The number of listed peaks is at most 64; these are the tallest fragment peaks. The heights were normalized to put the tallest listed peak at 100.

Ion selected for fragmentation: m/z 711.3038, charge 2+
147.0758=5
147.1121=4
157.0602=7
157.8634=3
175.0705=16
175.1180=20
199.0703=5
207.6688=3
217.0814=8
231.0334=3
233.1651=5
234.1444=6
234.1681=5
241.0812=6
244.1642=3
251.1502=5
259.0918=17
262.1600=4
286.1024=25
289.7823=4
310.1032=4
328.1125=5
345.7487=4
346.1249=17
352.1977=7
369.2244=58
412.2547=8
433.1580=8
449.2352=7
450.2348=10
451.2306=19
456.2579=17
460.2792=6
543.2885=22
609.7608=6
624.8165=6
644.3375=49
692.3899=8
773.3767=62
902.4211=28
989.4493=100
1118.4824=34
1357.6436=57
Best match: SSEESEETSSPPR
Match probability: 0.99
Modified residues: none
Chemical formula: C55H88N16O28
Mass error: -1.7 ppm
Share of listed intensity explained: 74%
Bond coverage: 10 of 12
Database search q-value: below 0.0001
From protein: Transcriptional regulator ATRX (ATRX, P46100)
Cleavage: one end was not made by the enzyme
Assigned peaks:
147.0758=5 a2
147.1121=4 ?
157.0602=7 b2-18
157.8634=3 ?
175.0705=16 b2
175.1180=20 y1
199.0703=5 SE-18 internal
207.6688=3 ?
217.0814=8 SE internal
231.0334=3 ?
233.1651=5 ?
234.1444=6 ?
234.1681=5 ?
241.0812=6 EE-18 internal
244.1642=3 ?
251.1502=5 ?
259.0918=17 EE internal
262.1600=4 ?
286.1024=25 b3-18
289.7823=4 ?
310.1032=4 ?
328.1125=5 SEE-18 internal
345.7487=4 ?
346.1249=17 SEE internal
352.1977=7 y3-17
369.2244=58 y3
412.2547=8 ?
433.1580=8 b4
449.2352=7 ?
450.2348=10 ?
451.2306=19 ?
456.2579=17 y4
460.2792=6 ?
543.2885=22 y5
609.7608=6 ?
624.8165=6 ?
644.3375=49 y6
692.3899=8 ?
773.3767=62 y7
902.4211=28 y8
989.4493=100 y9
1118.4824=34 y10
1357.6436=57 ?

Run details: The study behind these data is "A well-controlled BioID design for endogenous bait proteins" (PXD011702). Origin (species): Homo sapiens. Recorded for this sample: strain: HCT116; material: cells; treatment: doxorubicin and biotin; dose: doxorubicin 1 µM; biotin 50 µM; time: 24 h; medium: McCoy's 5A with dialyzed FBS; extract: streptavidin enrichment of biotinylated proteins. Digested with trypsin. MS instrument: Q Exactive. Fragment peaks have been charge-reduced to 1+ wherever their charge could be determined.